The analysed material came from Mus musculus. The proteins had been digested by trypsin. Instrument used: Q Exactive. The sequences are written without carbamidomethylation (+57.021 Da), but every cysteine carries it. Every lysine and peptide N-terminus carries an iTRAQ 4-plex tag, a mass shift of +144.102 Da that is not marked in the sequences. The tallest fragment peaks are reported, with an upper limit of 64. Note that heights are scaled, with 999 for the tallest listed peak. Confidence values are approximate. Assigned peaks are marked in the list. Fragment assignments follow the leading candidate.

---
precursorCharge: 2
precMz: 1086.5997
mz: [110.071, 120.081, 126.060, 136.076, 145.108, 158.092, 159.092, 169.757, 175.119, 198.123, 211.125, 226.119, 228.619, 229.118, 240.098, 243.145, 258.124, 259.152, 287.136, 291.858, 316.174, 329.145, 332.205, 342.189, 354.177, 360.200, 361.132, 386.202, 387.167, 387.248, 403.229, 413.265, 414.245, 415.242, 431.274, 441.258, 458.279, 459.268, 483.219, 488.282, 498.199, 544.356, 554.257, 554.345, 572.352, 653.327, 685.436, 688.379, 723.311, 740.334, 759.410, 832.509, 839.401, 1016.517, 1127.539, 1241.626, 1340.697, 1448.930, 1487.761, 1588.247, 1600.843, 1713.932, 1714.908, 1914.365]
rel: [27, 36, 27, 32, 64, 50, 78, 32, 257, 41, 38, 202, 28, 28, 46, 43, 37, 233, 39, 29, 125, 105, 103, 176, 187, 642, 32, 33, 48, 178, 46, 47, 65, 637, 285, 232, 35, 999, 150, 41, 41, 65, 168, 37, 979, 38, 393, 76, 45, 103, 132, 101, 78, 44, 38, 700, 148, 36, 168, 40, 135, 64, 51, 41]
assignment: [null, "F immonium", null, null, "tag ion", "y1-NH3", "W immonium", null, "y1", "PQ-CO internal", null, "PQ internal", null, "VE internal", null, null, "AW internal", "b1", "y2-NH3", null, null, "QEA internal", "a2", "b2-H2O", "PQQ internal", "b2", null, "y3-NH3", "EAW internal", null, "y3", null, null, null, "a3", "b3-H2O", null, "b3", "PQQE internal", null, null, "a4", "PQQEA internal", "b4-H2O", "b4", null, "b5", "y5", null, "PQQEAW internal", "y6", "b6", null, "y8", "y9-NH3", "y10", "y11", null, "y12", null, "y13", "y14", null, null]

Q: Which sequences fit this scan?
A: NTVILFVPQQEAWVVER 0.99

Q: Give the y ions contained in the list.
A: y1, y3, y5, y6, y8, y10, y11, y12, y13 and y14.

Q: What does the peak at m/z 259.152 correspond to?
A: m/z 259.152 corresponds to b1, i.e. the first residue (N), charge 1+.